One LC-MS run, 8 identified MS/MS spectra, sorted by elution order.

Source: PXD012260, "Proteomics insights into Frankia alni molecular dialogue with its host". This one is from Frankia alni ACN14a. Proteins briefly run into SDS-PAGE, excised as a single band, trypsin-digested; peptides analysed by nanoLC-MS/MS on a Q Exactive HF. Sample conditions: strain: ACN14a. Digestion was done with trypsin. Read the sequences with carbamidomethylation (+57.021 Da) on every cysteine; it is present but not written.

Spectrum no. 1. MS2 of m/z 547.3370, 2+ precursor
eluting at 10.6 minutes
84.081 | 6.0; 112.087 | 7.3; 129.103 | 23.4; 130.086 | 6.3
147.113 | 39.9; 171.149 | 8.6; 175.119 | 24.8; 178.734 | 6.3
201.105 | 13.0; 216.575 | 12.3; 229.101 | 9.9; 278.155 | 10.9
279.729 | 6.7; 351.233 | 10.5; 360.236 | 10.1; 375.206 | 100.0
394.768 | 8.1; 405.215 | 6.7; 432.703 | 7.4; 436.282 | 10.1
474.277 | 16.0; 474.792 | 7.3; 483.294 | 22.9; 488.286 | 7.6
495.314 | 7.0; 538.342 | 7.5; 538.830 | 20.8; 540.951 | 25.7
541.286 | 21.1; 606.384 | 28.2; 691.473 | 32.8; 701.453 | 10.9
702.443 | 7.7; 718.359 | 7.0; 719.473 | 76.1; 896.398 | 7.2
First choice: RAIHKLPMK 0.99
Molecular formula: C49H88N16O10S | Precursor mass error: +0.4 ppm | Protein: Large ribosomal subunit protein uL16 (rplP, Q0RRR4)
Marked peaks: 147.113 -> y1 | 278.155 -> y2 | 375.206 -> y3 | 488.286 -> y4 | 606.384 -> b5 | 719.473 -> b6 | 360.236 -> b6++ | 474.277 -> b8++ | 129.103 -> y1-H2O | 130.086 -> y1-NH3 | 701.453 -> b6-H2O | 702.443 -> b6-NH3 | 351.233 -> b6-H2O++ | 691.473 -> a6 | 538.342 -> precursor-H2O++ | 538.830 -> precursor-NH3++ | 201.105 -> int. PM-CO | 229.101 -> int. PM | 84.081 -> imm K-NH3 | 112.087 -> imm R-NH3

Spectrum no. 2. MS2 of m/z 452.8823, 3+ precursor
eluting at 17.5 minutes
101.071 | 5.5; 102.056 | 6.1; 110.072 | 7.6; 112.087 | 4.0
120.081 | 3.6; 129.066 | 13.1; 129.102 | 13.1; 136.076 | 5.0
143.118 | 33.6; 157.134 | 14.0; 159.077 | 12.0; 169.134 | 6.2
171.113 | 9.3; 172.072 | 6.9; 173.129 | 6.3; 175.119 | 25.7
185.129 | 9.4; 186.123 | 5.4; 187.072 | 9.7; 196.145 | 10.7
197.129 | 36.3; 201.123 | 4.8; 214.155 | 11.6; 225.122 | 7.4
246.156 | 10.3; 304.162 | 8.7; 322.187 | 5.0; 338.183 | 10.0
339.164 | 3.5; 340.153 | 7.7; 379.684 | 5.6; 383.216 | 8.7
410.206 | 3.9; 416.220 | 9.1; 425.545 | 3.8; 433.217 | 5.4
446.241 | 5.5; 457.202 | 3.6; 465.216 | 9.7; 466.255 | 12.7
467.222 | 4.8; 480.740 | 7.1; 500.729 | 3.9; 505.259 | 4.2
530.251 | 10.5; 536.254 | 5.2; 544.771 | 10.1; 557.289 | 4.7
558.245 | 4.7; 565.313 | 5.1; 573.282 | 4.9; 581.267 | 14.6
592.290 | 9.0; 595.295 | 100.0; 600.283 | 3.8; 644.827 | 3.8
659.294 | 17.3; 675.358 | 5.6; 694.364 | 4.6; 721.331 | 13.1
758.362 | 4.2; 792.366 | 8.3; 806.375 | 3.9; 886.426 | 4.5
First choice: QIDAGNVEM[Oxidation]HAR 0.99
Molecular formula: C54H89N19O20S | Precursor mass error: -0.1 ppm | Protein: succinate dehydrogenase (sdhA, Q0RE27)
Marked peaks: 175.119 -> y1 | 246.156 -> y2 | 383.216 -> y3 | 530.251 -> y4 | 659.294 -> y5 | 758.362 -> y6 | 379.684 -> y6++ | 465.216 -> y8++ | 558.245 -> y10++ | 466.255 -> y4-CH4SO | 595.295 -> y5-CH4SO | 694.364 -> y6-CH4SO | 433.217 -> y8-CH4SO++ | 225.122 -> b2-NH3 | 339.164 -> b3-H2O | 340.153 -> b3-NH3 | 410.206 -> b4-H2O | 467.222 -> b5-H2O | 581.267 -> b6-H2O | 101.071 -> a1 | 214.155 -> a2 | 102.056 -> imm E | 110.072 -> imm H | 112.087 -> imm R-NH3
Further peaks fit a co-eluting peptide: LAESGMAAR (2+), giving 185.129 -> b2 | 505.259 -> y5 | 592.290 -> y6 | 721.331 -> y7 | 792.366 -> y8

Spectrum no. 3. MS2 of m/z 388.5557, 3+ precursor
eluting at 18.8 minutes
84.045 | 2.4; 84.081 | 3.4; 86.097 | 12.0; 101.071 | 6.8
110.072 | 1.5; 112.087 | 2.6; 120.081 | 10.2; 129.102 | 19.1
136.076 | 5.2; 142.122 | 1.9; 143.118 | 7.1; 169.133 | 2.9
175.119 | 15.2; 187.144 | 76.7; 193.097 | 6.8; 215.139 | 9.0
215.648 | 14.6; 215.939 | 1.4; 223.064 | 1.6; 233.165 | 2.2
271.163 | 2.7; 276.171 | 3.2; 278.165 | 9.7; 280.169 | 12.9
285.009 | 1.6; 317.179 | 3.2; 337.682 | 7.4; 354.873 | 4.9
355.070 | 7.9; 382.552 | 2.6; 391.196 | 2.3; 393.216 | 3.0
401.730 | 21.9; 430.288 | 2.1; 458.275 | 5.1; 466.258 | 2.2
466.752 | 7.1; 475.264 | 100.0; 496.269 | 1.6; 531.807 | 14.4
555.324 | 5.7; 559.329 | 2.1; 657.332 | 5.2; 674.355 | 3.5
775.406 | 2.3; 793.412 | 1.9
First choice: TLFKDEVRR 0.99
Molecular formula: C51H86N16O15 | Precursor mass error: -0.5 ppm | Protein: GMP synthase [glutamine-hydrolyzing] (guaA, Q0RRK6)
Marked peaks: 175.119 -> y1 | 430.288 -> y3 | 215.648 -> y3++ | 559.329 -> y4 | 280.169 -> y4++ | 674.355 -> y5 | 337.682 -> y5++ | 401.730 -> y6++ | 475.264 -> y7++ | 317.179 -> y7+++ | 531.807 -> y8++ | 354.873 -> y8+++ | 215.139 -> b2 | 271.163 -> y4-H2O++ | 657.332 -> y5-NH3 | 393.216 -> y6-NH3++ | 466.258 -> y7-H2O++ | 466.752 -> y7-NH3++ | 187.144 -> a2 | 382.552 -> precursor-H2O+++ | 276.171 -> int. FK | 391.196 -> int. FKD | 84.045 -> imm E-H2O | 84.081 -> imm K-NH3 | 86.097 -> imm L/I | 112.087 -> imm R-NH3 | 120.081 -> imm F

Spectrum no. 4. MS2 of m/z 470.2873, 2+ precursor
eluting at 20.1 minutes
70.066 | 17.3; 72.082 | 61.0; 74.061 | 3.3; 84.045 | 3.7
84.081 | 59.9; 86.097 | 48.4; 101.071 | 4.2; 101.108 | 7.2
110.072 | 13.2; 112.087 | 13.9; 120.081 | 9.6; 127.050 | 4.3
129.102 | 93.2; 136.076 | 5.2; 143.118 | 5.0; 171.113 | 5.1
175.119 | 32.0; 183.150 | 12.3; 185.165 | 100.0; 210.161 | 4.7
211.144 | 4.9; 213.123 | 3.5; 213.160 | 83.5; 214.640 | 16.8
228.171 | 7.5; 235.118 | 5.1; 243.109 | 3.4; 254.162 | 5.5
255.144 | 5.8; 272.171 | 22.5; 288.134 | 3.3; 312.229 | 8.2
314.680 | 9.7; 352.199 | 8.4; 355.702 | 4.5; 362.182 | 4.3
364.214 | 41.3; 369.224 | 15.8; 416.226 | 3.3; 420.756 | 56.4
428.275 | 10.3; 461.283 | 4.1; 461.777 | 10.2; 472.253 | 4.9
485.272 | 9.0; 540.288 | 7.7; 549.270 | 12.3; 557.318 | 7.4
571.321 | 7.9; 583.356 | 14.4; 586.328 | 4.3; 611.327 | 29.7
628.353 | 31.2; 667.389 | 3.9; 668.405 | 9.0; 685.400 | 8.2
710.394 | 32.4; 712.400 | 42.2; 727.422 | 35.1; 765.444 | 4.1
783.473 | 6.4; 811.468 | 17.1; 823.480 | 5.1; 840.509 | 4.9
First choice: KVELTPPR 0.90
Molecular formula: C42H74N12O12 | Precursor mass error: +5.5 ppm | Protein: Type III pantothenate kinase (coaX, Q0RB90)
Marked peaks: 175.119 -> y1 | 272.171 -> y2 | 369.224 -> y3 | 583.356 -> y5 | 712.400 -> y6 | 811.468 -> y7 | 228.171 -> b2 | 668.405 -> b6 | 765.444 -> b7 | 254.162 -> y2-H2O | 255.144 -> y2-NH3 | 352.199 -> y3-NH3 | 210.161 -> b2-H2O | 211.144 -> b2-NH3 | 101.108 -> a1 | 461.283 -> precursor-H2O++ | 461.777 -> precursor-NH3++ | 70.066 -> imm P | 72.082 -> imm V | 74.061 -> imm T | 84.045 -> imm E-H2O | 84.081 -> imm K-NH3 | 86.097 -> imm L/I | 112.087 -> imm R-NH3

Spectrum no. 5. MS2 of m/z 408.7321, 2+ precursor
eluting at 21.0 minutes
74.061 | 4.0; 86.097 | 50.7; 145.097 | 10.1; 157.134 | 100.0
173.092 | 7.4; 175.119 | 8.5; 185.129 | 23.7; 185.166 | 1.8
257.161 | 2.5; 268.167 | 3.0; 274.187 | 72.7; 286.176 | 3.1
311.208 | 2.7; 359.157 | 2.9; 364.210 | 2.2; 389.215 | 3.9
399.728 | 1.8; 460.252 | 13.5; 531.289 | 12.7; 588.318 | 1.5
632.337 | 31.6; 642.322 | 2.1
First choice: AITAADVR 0.99
Molecular formula: C34H61N11O12 | Precursor mass error: -0.6 ppm | Protein: Transaldolase (tal, Q0RH18)
Marked peaks: 175.119 -> y1 | 274.187 -> y2 | 389.215 -> y3 | 460.252 -> y4 | 531.289 -> y5 | 632.337 -> y6 | 185.129 -> b2 | 286.176 -> b3 | 257.161 -> y2-NH3 | 364.210 -> y7-H2O++ | 268.167 -> b3-H2O | 157.134 -> a2 | 399.728 -> precursor-H2O++ | 145.097 -> int. TA-CO | 173.092 -> int. TA | 359.157 -> int. TAAD | 74.061 -> imm T | 86.097 -> imm L/I

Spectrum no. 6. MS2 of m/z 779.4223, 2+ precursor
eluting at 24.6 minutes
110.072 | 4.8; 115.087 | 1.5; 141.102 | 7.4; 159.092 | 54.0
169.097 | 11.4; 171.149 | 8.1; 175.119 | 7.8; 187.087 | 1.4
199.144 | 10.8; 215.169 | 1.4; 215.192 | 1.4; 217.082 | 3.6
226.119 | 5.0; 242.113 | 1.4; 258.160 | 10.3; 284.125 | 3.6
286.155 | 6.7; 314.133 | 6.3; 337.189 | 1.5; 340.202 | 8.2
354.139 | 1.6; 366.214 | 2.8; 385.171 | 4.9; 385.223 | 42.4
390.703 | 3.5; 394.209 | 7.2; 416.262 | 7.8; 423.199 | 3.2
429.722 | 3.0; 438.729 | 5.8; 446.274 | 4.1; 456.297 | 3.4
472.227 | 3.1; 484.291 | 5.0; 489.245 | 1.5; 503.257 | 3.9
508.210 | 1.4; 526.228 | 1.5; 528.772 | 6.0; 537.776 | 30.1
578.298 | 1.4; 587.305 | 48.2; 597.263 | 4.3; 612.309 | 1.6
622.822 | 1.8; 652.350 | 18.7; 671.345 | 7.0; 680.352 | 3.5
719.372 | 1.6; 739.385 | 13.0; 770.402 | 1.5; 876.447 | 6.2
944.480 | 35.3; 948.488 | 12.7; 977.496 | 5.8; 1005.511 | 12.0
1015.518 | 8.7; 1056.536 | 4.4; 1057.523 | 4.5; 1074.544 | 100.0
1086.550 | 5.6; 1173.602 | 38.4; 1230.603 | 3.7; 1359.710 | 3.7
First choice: VVWVPTHSPGSHVR 0.90
Molecular formula: C71H108N22O18 | Precursor mass error: +5.7 ppm | Protein: NADH-quinone oxidoreductase (nuoG, Q0RRW2)
Marked peaks: 175.119 -> y1 | 652.350 -> y6 | 739.385 -> y7 | 876.447 -> y8 | 438.729 -> y8++ | 977.496 -> y9 | 489.245 -> y9++ | 1074.544 -> y10 | 537.776 -> y10++ | 1173.602 -> y11 | 587.305 -> y11++ | 1359.710 -> y12 | 680.352 -> y12++ | 199.144 -> b2 | 385.223 -> b3 | 484.291 -> b4 | 429.722 -> y8-H2O++ | 1056.536 -> y10-H2O | 1057.523 -> y10-NH3 | 528.772 -> y10-H2O++ | 578.298 -> y11-H2O++ | 671.345 -> y12-H2O++ | 171.149 -> a2 | 456.297 -> a4 | 770.402 -> precursor-H2O++ | 258.160 -> int. VW-CO | 286.155 -> int. VW | 423.199 -> int. PTHS | 110.072 -> imm H | 159.092 -> imm W
Further peaks fit a co-eluting peptide: SGPSGSAAPGASADSLAR (2+), giving 242.113 -> b3 | 446.274 -> y4 | 719.372 -> y7 | 944.480 -> y10 | 1015.518 -> y11 | 1086.550 -> y12 | 1230.603 -> y14

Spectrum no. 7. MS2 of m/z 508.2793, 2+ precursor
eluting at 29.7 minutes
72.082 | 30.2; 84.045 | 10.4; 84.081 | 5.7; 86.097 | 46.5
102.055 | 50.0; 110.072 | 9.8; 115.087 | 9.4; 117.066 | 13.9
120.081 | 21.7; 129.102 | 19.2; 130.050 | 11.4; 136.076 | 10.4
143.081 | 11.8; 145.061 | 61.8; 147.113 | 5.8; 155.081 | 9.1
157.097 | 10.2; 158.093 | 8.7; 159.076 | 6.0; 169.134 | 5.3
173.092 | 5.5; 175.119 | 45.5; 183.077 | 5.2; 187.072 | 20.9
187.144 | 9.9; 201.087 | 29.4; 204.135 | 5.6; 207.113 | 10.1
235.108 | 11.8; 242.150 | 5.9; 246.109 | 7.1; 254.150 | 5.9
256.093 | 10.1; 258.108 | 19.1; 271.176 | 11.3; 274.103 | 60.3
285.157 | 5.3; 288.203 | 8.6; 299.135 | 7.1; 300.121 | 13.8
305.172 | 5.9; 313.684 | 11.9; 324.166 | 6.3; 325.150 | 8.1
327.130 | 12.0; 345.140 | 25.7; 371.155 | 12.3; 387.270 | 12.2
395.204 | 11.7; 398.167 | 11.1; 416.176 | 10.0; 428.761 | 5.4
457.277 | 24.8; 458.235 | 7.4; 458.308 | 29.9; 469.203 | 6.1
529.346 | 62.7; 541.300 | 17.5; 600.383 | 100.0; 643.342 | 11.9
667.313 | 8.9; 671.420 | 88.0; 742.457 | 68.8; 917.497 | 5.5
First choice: SGEAAAAAVLR 0.99
Molecular formula: C42H74N14O15 | Precursor mass error: -1.7 ppm | Protein: Coproporphyrinogen III oxidase (hemG, Q0RNY4)
Marked peaks: 175.119 -> y1 | 288.203 -> y2 | 387.270 -> y3 | 458.308 -> y4 | 529.346 -> y5 | 600.383 -> y6 | 671.420 -> y7 | 742.457 -> y8 | 145.061 -> b2 | 274.103 -> b3 | 345.140 -> b4 | 416.176 -> b5 | 158.093 -> y1-NH3 | 271.176 -> y2-NH3 | 256.093 -> b3-H2O | 327.130 -> b4-H2O | 398.167 -> b5-H2O | 469.203 -> b6-H2O | 117.066 -> a2 | 246.109 -> a3 | 115.087 -> int. AA-CO | 143.081 -> int. AA | 159.076 -> int. GE-CO | 173.092 -> int. EA-CO | 183.077 -> int. EA-H2O | 187.072 -> int. GE | 201.087 -> int. EA | 242.150 -> int. AAV | 258.108 -> int. GEA | 285.157 -> int. AAAA | 72.082 -> imm V | 84.045 -> imm E-H2O | 86.097 -> imm L/I | 102.055 -> imm E

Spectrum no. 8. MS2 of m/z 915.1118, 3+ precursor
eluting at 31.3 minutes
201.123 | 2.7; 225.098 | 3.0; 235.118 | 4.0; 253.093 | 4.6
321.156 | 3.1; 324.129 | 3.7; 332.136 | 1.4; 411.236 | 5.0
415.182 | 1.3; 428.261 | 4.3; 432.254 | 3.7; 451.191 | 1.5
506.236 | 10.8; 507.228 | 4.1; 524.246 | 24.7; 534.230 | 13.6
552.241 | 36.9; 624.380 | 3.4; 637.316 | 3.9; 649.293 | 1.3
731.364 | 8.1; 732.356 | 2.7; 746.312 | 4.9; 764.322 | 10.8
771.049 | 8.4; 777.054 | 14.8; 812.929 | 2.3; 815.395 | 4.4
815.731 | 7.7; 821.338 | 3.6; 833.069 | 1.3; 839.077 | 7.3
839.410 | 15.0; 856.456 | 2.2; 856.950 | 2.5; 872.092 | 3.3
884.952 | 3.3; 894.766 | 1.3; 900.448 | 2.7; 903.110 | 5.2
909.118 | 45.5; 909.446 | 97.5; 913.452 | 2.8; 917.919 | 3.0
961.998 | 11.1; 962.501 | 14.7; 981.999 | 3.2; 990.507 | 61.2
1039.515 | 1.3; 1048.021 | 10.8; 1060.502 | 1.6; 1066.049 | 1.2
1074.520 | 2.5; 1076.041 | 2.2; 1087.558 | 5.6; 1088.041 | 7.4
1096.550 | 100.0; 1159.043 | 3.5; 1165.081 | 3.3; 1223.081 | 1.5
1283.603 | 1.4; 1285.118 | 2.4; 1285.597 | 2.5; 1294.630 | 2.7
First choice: EVADHPDGPGGSATAATSGRPGMPVPGVR 0.90
Molecular formula: C114H183N37O40S | Precursor mass error: -0.3 ppm | Protein: DUF3710 domain-containing protein (FRAAL2081, Q0RP05)
Marked peaks: 428.261 -> y4 | 624.380 -> y6 | 812.929 -> y17++ | 856.456 -> y18++ | 884.952 -> y19++ | 961.998 -> y21++ | 990.507 -> y22++ | 1048.021 -> y23++ | 1096.550 -> y24++ | 1165.081 -> y25++ | 815.395 -> y26+++ | 839.077 -> y27+++ | 872.092 -> y28+++ | 415.182 -> b4 | 552.241 -> b5 | 649.293 -> b6 | 764.322 -> b7 | 821.338 -> b8 | 917.919 -> b20++ | 1285.118 -> b28++ | 411.236 -> y4-NH3 | 981.999 -> y22-NH3++ | 1039.515 -> y23-NH3++ | 1088.041 -> y24-NH3++ | 534.230 -> b5-H2O | 746.312 -> b7-H2O | 201.123 -> a2 | 524.246 -> a5 | 909.118 -> precursor-H2O+++ | 909.446 -> precursor-NH3+++ | 225.098 -> int. DH-CO | 235.118 -> int. HP | 253.093 -> int. DH | 324.129 -> int. ADH | 815.731 -> y26+++ isotope | 839.410 -> y27+++ isotope | 856.950 -> y18++ isotope | 962.501 -> y21++ isotope